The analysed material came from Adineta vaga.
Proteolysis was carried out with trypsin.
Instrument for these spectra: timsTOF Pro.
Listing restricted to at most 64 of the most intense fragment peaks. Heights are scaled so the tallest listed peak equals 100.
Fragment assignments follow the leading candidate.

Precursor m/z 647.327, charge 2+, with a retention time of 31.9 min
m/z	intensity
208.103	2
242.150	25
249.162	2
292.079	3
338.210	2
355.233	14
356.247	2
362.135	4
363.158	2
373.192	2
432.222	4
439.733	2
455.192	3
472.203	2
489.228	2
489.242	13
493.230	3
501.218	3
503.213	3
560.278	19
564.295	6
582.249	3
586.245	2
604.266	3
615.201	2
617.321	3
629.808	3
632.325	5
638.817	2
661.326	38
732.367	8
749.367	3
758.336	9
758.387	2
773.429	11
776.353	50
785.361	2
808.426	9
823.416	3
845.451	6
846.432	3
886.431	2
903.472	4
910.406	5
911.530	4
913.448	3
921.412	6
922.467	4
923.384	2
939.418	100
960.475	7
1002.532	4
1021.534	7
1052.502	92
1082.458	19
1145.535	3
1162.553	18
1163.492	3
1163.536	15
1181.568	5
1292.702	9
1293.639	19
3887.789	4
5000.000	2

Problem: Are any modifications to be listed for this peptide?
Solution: Nope.

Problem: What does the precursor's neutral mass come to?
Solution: 1292.639 Da, obtained as 2 × (m/z − 1.00728).

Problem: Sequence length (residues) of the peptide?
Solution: 11 amino acid residues.

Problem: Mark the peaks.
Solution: 432.22 = y(3) +QER, 489.24 = y(4) +G, 560.28 = y(5) +A, 661.33 = y(6) +T, 776.35 = y(7) +D, 939.42 = y(8) +Y, 1052.50 = y(9) +I, 242.15 = b(2) +LQ, 355.23 = b(3) +I, 758.34 = y(7)-H2O, 921.41 = y(8)-H2O, 1162.55 = y(10)-H2O, 1163.54 = y(10)-NH3, 338.21 = b(3)-NH3, 638.82 = precursor-NH3++, 1293.64 = precursor, 493.23 = int. IYDT

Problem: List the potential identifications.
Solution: LQIYDTAGQER
Confidence: 99%
Also possible: -

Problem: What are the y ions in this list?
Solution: y3, y4, y5, y6, y7, y8 and y9.

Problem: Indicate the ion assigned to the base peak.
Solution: Peak m/z 939.418 -> y(8): the last 8 residues (YDTAGQER), charge 1+.